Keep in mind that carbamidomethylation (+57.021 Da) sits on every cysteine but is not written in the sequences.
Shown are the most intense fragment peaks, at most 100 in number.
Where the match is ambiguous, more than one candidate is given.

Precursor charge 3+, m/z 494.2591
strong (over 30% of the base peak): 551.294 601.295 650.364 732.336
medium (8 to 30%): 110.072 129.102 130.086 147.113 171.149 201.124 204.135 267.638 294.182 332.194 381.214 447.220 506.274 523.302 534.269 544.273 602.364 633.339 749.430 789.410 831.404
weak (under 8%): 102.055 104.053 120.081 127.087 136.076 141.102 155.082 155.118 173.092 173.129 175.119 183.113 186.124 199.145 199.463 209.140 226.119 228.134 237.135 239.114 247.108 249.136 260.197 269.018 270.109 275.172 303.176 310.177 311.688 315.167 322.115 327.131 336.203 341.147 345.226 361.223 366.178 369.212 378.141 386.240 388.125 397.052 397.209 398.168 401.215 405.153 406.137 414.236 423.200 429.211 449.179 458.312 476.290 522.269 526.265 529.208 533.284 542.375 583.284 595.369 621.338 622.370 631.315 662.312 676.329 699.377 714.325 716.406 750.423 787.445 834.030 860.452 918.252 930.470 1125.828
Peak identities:
| m/z | ion |
|---|---|
| 102.055 | immonium E |
| 104.053 | immonium M |
| 110.072 | immonium H |
| 127.087 | int GP-CO |
| 129.102 | y1-H2O |
| 130.086 | y1-NH3 |
| 147.113 | y1 |
| 155.082 | int GP |
| 171.149 | int VV-CO |
| 186.124 | b2 |
| 199.145 | int VV |
| 204.135 | y2 |
| 209.140 | int VH-CO |
| 237.135 | int VH |
| 267.638 | b5-NH3^2 |
| 270.109 | int GPN[Deamidated] |
| 275.172 | y3 |
| 315.167 | b3 |
| 327.131 | int GPN[Deamidated]G |
| 332.194 | y4 |
| 336.203 | int VHV |
| 341.147 | int PN[Deamidated]GA |
| 366.178 | int EVH |
| 386.240 | a4 |
| 397.209 | b4-NH3 |
| 398.168 | int PN[Deamidated]GAG |
| 414.236 | b4 |
| 423.200 | int GEVH |
| 447.220 | y5 |
| 523.302 | a5 |
| 533.284 | b5-H2O |
| 534.269 | y11^2 |
| 544.273 | y6 |
| 551.294 | b5 |
| 601.295 | y7 |
| 622.370 | a6 |
| 633.339 | b6-NH3 |
| 650.364 | b6 |
| 732.336 | y8 |
| 749.430 | b7 |
| 831.404 | y9 |
| 930.470 | y10 |
What it could be:
1) KGEVHVVMGPN[Deamidated]GAGK (prob. 0.99)
Calculated monoisotopic mass: 1479.7504 Da
Backbone bonds with an ion: 13 of 14
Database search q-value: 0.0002
Neutral mass: 1479.755 Da
Residues the ladder does not order: K1-G2

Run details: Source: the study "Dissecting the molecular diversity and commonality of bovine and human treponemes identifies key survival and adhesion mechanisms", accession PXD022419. Experimental condition: organism: Treponema phagedenis; material: cell pellet. The digest was prepared with trypsin. The mass spectrometer used for acquisition was Q Exactive.